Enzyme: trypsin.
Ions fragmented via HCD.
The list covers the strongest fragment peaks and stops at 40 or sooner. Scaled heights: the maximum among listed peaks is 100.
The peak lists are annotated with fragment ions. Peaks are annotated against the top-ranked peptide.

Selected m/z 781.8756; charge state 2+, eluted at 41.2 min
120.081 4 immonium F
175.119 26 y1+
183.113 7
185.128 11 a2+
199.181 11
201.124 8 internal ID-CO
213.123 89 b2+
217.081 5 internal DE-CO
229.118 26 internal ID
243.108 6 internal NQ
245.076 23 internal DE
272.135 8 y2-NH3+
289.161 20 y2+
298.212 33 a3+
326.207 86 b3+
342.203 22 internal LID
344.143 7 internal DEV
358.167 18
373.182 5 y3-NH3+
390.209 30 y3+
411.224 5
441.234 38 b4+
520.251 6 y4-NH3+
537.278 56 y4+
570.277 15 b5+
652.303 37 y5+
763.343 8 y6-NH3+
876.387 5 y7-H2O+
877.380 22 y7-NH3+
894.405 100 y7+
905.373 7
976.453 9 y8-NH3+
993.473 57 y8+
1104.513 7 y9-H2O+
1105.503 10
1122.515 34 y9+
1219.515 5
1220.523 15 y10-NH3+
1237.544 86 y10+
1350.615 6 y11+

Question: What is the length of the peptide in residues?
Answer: 13 amino acid residues.

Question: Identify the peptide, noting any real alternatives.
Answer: (+42.01)-GLIDEVNQDFTNR 99%

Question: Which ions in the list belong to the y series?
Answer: y1, y2, y3, y4, y5, y7, y8, y9, y10 and y11.

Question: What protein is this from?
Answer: Fibrinogen alpha chain (FGA, P02671), residues 72 to 84.

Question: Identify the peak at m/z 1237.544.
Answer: m/z 1237.544 = y10+; the last 10 residues (DEVNQDFTNR), charge 1+.